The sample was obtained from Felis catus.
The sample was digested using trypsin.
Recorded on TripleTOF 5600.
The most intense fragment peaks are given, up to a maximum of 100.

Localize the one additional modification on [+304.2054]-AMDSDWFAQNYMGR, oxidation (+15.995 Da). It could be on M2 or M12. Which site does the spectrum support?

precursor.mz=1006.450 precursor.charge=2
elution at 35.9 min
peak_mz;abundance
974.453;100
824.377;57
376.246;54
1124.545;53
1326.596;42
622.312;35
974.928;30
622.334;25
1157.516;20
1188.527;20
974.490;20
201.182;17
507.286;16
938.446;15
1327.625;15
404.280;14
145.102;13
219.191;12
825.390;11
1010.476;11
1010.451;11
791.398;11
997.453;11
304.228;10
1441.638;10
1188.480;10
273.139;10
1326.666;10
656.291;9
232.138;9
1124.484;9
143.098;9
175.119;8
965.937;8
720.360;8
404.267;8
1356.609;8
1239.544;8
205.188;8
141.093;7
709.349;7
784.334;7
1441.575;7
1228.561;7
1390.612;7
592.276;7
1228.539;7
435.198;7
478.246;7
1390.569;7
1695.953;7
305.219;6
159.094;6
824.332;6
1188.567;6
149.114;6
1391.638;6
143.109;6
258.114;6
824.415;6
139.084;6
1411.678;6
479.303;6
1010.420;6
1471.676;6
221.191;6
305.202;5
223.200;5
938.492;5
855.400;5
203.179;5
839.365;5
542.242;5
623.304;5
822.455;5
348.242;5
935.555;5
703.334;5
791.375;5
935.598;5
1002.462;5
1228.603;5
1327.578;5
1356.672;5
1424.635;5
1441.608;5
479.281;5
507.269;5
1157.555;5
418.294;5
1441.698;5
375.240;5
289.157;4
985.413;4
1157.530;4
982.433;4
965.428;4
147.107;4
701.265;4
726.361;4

b3 at 622.312, b5 at 824.377 and y9 at 1188.527 can be explained by M12 but not by M2. The peptide is [+304.2054]-AMDSDWFAQNYM[+15.9949]GR, with the modification on M12.

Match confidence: high, 99%
Peak labels: 175.119 (y1), 232.138 (y2), 542.242 (y4), 656.291 (y5), 784.334 (y6), 1002.462 (y8), 1188.527 (y9), 1390.569 (y11), 376.246 (b1), 507.286 (b2), 622.312 (b3), 709.349 (b4), 824.377 (b5), 1010.451 (b6), 1157.530 (b7), 1228.561 (b8), 1356.609 (b9), 791.375 (y7-CH4SO), 938.446 (y8-CH4SO), 985.413 (y8-NH3), 1239.544 (y10-CH4SO), 1441.608 (y12-CH4SO), 479.303 (a2), 974.453 (precursor-CH4SO(2+)), 997.453 (precursor-H2O(2+)), 159.094 (imm(W))